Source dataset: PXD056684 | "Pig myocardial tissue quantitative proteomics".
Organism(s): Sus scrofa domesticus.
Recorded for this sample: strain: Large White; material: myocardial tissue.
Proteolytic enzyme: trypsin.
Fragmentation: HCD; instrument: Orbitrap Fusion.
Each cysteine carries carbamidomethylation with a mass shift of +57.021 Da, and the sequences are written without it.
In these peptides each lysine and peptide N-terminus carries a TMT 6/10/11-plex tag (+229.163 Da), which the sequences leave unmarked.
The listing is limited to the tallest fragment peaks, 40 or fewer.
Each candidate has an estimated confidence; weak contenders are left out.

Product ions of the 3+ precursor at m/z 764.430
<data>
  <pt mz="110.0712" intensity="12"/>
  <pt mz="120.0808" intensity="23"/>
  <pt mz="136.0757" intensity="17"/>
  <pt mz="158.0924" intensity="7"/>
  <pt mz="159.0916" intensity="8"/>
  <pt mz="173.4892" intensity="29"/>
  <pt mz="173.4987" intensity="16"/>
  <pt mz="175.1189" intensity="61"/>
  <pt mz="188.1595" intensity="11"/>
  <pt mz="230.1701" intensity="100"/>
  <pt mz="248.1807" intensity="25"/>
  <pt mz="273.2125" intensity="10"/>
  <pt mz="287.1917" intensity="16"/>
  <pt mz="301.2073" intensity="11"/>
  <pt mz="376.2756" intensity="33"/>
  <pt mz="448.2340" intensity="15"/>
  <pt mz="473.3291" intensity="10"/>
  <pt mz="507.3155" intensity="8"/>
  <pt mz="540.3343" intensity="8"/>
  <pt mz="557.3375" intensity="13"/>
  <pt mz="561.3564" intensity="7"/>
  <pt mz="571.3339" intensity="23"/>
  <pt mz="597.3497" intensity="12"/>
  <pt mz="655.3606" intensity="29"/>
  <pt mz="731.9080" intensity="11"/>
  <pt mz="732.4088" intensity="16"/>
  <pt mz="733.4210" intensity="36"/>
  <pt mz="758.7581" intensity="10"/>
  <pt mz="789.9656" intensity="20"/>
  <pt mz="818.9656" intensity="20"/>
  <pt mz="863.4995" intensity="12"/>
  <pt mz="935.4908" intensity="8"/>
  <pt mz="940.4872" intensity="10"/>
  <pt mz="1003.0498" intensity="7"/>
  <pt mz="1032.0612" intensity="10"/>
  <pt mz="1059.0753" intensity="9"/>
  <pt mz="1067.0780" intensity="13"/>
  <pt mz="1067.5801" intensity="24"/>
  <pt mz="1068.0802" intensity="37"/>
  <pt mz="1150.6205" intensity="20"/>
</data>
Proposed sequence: GPGVDKEPLNLFYVER
Reliability: 0.99
Formula: C100[13C]8H169N23[15N]2O29 | Explained intensity: 55% | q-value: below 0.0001 | Measured neutral mass: 2290.268 Da | Residues whose order the peaks leave open: P2-V4, K6-E7, P8-L9, Y13-E15
Fragment assignments:
whole tag	230.1701
y1	175.1189
b10²⁺	733.4210
b5	655.3606
immonium F	120.0808
b7²⁺	571.3339
b11²⁺	789.9656
y11²⁺	818.9656
y9	1150.6205
immonium Y	136.0757
b1	287.1917
b12²⁺	863.4995
y7	940.4872
parent-NH3³⁺	758.7581
b4	540.3343
y15²⁺	1003.0498
y1-NH3	158.0924